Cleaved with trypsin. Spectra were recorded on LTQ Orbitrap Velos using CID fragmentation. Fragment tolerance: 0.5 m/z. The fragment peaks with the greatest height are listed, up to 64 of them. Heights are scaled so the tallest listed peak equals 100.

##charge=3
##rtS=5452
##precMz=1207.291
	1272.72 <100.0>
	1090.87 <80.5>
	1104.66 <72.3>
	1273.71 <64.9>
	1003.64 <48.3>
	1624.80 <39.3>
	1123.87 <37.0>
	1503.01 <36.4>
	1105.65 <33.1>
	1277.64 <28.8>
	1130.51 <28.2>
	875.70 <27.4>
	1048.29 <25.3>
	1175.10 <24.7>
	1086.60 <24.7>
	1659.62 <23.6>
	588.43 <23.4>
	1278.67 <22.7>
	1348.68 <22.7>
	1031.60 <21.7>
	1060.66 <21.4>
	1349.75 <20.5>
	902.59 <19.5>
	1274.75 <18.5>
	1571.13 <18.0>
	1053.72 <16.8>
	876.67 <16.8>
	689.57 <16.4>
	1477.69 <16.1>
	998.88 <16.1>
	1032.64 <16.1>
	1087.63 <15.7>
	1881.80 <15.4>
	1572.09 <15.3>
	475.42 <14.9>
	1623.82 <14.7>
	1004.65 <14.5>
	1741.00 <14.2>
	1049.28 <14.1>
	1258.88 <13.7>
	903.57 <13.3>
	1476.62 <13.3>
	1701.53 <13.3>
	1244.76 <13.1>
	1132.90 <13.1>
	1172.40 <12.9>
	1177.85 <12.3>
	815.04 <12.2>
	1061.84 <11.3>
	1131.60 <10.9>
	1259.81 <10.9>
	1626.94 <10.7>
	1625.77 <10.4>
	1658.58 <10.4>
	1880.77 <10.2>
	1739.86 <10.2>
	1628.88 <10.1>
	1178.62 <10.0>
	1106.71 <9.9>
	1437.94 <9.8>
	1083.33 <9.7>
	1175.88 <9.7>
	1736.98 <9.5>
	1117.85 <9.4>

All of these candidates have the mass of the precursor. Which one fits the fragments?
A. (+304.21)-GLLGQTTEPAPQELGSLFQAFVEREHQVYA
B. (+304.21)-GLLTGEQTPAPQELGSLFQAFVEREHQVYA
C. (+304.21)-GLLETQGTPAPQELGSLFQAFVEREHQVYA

It's B: (+304.21)-GLLTGEQTPAPQELGSLFQAFVEREHQVYA.

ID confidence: very high
Assigned peaks:
| m/z | ion |
|---|---|
| 902.59 | y7 |
| 1031.60 | y8 |
| 1130.51 | y9 |
| 1277.64 | y10 |
| 1348.68 | y11 |
| 1476.62 | y12 |
| 1623.82 | y13 |
| 1736.98 | y14 |
| 1258.88 | y22^2+ |
| 475.42 | b2 |
| 588.43 | b3 |
| 689.57 | b4 |
| 1003.64 | b7 |
| 1104.66 | b8 |
| 1272.72 | b10 |
| 1739.86 | b14 |
| 1172.40 | b20^2+ |
| 1571.13 | b26^2+ |
| 1177.85 | b29^3+ |
| 1086.60 | b8-H2O |
| 1244.76 | a10 |
| 1437.94 | b24^2+ or y25^2+ |
| 903.57 | y7 isotope |
| 1004.65 | b7 isotope |
| 1032.64 | y8 isotope |
| 1105.65 | b8 isotope |
| 1131.60 | y9 isotope |
| 1273.71 | b10 isotope |
| 1278.67 | y10 isotope |
| 1349.75 | y11 isotope |